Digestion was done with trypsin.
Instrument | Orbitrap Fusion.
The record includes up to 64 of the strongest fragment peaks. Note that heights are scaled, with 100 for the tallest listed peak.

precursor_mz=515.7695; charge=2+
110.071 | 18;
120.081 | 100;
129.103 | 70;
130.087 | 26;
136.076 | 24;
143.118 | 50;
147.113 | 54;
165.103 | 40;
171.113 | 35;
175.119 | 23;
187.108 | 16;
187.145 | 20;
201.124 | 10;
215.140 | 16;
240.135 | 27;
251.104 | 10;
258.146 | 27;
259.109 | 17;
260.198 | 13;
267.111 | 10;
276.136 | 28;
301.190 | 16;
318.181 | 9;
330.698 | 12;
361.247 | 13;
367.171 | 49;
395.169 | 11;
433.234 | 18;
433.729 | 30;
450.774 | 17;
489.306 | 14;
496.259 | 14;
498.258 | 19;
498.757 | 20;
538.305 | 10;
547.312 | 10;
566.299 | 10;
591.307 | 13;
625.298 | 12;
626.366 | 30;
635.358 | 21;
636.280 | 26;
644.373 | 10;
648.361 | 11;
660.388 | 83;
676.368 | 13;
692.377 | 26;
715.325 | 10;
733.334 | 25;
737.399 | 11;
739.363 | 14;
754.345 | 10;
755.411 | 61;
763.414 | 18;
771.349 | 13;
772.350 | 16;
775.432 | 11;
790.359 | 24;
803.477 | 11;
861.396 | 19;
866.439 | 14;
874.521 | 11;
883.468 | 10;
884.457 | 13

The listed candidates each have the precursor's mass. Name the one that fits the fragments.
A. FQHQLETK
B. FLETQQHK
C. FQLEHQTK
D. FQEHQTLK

(D)
Matches (b and y ions) = 4 for A, 2 for B, 4 for C and 9 for D.

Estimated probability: 0.99
Fragment assignments: imm(H) (110.071), imm(F) (120.081), y1-H2O (129.103), y1-NH3 (130.087), y1 (147.113), b2-NH3 (259.109), y2 (260.198), b2 (276.136), y3 (361.247), int(QEH) (395.169), y7-H2O(2+) (433.234), y7-NH3(2+) (433.729), y4 (489.306), y5 (626.366), y6-H2O (737.399), y6 (755.411), b6 (771.349), y7-NH3 (866.439), y7 (883.468)